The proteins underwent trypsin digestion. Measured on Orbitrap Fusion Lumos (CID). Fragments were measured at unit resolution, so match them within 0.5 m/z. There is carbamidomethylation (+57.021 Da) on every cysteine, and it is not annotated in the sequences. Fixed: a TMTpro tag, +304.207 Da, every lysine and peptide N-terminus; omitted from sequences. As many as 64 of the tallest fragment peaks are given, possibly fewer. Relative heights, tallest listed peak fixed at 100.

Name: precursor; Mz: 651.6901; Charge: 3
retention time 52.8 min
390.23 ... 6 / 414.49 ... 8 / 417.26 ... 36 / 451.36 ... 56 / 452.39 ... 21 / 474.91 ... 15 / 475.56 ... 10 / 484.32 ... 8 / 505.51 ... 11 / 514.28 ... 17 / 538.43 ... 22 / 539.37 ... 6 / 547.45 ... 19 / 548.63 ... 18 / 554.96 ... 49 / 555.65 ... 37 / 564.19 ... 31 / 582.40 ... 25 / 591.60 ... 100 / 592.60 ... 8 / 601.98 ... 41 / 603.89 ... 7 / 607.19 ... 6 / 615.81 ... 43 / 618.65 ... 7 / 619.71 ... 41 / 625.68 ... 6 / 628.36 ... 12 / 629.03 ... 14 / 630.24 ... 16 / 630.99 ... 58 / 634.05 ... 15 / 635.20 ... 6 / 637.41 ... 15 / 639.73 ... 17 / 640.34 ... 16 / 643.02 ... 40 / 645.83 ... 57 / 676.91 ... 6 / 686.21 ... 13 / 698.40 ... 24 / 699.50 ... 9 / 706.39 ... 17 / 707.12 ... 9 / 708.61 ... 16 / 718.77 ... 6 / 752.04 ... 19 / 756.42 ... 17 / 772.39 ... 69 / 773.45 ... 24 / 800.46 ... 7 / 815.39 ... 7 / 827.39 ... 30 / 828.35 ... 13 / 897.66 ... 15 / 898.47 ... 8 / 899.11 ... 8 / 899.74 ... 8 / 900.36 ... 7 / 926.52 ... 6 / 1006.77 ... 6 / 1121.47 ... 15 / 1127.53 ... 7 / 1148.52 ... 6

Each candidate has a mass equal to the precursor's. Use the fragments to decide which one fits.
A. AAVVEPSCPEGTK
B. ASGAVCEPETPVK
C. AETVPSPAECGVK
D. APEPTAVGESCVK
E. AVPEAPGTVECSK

Result: E, AVPEAPGTVECSK. How many b and y ions does each candidate match? 2 for A, 2 for B, 4 for C, 5 for D and 10 for E.

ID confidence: 99%
Fragment annotation: {"451.36": "y1", "538.43": "y2", "698.40": "y3", "827.39": "y4", "414.49": "y4 2+", "591.60": "y8 2+", "772.39": "b5", "564.19": "b9 2+", "628.36": "b10 2+", "708.61": "b11 2+", "752.04": "b12 2+", "554.96": "b9-H2O 2+", "505.51": "b8-H2O 2+ or y6-H2O 2+", "514.28": "y6 2+ or b8 2+", "645.83": "precursor-H2O 3+", "452.39": "y1 iso1", "539.37": "y2 iso1", "699.50": "y3 iso1", "773.45": "b5 iso1", "828.35": "y4 iso1"}